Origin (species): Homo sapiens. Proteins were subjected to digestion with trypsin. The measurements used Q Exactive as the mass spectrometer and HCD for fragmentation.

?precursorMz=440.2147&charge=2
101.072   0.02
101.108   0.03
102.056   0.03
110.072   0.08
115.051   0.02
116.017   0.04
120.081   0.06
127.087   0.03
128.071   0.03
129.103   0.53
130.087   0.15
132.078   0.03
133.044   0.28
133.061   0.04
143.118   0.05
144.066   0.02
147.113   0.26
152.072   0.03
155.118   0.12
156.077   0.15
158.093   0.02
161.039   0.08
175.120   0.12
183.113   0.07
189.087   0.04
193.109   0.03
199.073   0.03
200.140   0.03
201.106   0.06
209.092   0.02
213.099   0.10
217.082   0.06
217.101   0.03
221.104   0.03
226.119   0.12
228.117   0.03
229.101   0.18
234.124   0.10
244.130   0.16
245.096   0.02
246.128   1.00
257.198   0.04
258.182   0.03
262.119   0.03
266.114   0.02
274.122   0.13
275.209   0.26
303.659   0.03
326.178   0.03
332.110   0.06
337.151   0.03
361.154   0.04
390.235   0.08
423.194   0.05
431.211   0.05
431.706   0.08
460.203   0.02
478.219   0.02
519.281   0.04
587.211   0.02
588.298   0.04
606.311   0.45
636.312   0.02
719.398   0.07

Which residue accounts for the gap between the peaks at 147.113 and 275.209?
The residue mass of lysine (K) is 128.095, which matches the gap of 128.096.

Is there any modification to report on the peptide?
Yes. Modification(s): carbamidomethylation on C1.

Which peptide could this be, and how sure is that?
1. C[Carbamidomethyl]LSEDKK [99%]

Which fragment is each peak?
147.113 [y1]; 275.209 [y2]; 390.235 [y3]; 519.281 [y4]; 606.311 [y5]; 303.659 [y5++]; 719.398 [y6]; 274.122 [b2]; 361.154 [b3]; 129.103 [y1-H2O]; 130.087 [y1-NH3]; 257.198 [y2-H2O]; 258.182 [y2-NH3]; 588.298 [y5-H2O]; 587.211 [b5-H2O]; 133.044 [a1]; 246.128 [a2]; 431.211 [parent-H2O++]; 431.706 [parent-NH3++]; 189.087 [internal-SE-CO]; 199.073 [internal-SE-H2O]; 217.082 [internal-SE]; 244.130 [internal-DK]; 332.110 [internal-SED]; 460.203 [internal-SEDK]; 101.108 [immonium K]; 102.056 [immonium E]

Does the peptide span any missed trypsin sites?
Number missed: 1, directly after K6.

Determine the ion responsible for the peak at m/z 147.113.
The ion y1 gives the peak at m/z 147.113; it corresponds to the last residue (K), charge 1+.

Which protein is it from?
Cofilin-1 (CFL1, P23528), residues 39 to 45.

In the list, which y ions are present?
y1, y2, y3, y4, y5 and y6.